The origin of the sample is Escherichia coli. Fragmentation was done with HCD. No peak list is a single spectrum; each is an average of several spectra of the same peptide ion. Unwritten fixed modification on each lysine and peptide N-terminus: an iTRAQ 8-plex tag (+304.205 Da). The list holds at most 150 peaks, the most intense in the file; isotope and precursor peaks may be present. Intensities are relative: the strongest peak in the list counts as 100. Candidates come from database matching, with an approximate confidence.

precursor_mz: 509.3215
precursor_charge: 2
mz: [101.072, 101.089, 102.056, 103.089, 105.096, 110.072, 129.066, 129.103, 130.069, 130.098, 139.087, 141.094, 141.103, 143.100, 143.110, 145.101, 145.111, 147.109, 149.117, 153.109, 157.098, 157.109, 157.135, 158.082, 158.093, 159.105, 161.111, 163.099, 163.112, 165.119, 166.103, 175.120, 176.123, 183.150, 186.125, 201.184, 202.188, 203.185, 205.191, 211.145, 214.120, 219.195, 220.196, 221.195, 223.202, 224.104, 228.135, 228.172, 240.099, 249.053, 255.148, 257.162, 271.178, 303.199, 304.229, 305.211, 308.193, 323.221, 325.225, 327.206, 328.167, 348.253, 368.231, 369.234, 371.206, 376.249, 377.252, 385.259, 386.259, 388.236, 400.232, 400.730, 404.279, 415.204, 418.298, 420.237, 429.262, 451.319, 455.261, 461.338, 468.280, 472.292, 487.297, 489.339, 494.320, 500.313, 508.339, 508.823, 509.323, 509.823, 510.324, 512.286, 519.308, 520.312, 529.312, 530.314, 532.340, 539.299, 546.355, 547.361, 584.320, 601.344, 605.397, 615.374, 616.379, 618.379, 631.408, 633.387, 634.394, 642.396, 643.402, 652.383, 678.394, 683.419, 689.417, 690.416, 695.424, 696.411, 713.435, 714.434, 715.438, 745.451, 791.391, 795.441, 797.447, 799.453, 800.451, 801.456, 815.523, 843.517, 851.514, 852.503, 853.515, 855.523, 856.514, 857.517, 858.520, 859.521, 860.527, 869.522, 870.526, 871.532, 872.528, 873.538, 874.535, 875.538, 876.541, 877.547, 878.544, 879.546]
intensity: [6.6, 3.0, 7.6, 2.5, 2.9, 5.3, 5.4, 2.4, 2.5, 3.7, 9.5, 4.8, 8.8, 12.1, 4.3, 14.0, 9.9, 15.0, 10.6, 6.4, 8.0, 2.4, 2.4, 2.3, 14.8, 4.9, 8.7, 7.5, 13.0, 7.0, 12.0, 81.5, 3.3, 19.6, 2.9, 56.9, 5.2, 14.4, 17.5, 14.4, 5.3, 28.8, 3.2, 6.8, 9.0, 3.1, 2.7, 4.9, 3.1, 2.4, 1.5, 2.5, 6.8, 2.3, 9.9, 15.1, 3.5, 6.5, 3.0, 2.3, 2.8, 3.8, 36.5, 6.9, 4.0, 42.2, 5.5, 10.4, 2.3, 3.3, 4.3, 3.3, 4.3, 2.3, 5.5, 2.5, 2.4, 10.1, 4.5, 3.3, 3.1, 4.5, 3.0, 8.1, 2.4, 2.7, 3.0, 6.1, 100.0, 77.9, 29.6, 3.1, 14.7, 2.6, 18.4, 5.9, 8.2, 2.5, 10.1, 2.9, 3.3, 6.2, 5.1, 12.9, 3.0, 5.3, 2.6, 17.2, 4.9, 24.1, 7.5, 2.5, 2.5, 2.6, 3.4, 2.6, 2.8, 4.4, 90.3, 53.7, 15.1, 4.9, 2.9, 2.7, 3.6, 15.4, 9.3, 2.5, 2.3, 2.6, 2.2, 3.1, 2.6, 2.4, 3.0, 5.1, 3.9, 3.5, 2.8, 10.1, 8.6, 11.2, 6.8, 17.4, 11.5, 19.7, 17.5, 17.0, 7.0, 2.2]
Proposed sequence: ALGSPIR (confident)
Modifications: only the fixed ones
Chemical formula: C38[13C]7H80N13[15N]O12
Share of listed intensity explained: 39%
Backbone bonds with an ion: 5 of 6
Organism: Escherichia coli
Stretches of unproven order: P5-I6
Fragment ions: 157.109 is y1-H2O, 158.093 is y1-NH3, 175.120 is y1, 176.123 is y1 iso1, 228.135 is y4-NH3++, 271.178 is y2-NH3, 305.211 is cleaved tag, 348.253 is a1, 368.231 is y3-NH3, 369.234 is y3-NH3 iso1, 376.249 is b1, 377.252 is b1 iso1, 385.259 is y3, 386.259 is y3 iso1, 455.261 is y4-NH3, 461.338 is a2, 472.292 is y4, 489.339 is b2, 500.313 is parent-H2O++, 509.323 is parent++, 509.823 is parent++ iso1, 510.324 is parent++ iso2, 512.286 is y5-NH3, 529.312 is y5, 530.314 is y5 iso1, 546.355 is b3, 547.361 is b3 iso1, 605.397 is a4, 615.374 is b4-H2O, 616.379 is b4-H2O iso1, 633.387 is b4, 634.394 is b4 iso1, 642.396 is y6, 643.402 is y6 iso1, 815.523 is a6, 843.517 is b6